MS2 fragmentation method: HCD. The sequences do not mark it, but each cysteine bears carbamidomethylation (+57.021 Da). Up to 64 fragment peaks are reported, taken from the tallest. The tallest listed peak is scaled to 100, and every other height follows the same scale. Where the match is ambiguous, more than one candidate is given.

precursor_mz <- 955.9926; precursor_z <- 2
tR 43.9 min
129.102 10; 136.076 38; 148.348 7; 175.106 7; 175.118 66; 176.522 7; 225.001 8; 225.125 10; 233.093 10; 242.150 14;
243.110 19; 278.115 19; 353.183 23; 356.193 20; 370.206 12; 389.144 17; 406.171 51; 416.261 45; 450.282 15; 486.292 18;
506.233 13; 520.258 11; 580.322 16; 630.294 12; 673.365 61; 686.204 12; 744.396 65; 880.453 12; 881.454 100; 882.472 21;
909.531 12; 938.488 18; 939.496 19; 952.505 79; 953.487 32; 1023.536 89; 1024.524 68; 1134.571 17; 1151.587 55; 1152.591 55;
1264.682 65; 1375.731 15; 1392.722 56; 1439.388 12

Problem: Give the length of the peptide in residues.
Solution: Length: 16 residues.

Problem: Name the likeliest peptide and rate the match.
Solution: YNQLQLQAAHAQEQIR
Probability: 0.99

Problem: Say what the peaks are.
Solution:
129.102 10 [unknown]; 136.076 38 [Y immonium]; 148.348 7 [unknown]; 175.106 7 [unknown]; 175.118 66 [y(1)]; 176.522 7 [unknown]; 225.001 8 [unknown]; 225.125 10 [unknown]; 233.093 10 [unknown]; 242.150 14 [int. QL];
243.110 19 [int. NQ]; 278.115 19 [b(2)]; 353.183 23 [unknown]; 356.193 20 [int. NQL]; 370.206 12 [int. QLQ]; 389.144 17 [b(3)-NH3]; 406.171 51 [b(3)]; 416.261 45 [y(3)]; 450.282 15 [unknown]; 486.292 18 [unknown];
506.233 13 [unknown]; 520.258 11 [unknown]; 580.322 16 [unknown]; 630.294 12 [b(5)-NH3]; 673.365 61 [y(5)]; 686.204 12 [unknown]; 744.396 65 [y(6)]; 880.453 12 [unknown]; 881.454 100 [y(7)]; 882.472 21 [unknown];
909.531 12 [unknown]; 938.488 18 [unknown]; 939.496 19 [unknown]; 952.505 79 [y(8)]; 953.487 32 [unknown]; 1023.536 89 [y(9)]; 1024.524 68 [unknown]; 1134.571 17 [y(10)-NH3]; 1151.587 55 [y(10)]; 1152.591 55 [y(10) iso1];
1264.682 65 [y(11)]; 1375.731 15 [y(12)-NH3]; 1392.722 56 [y(12)]; 1439.388 12 [unknown]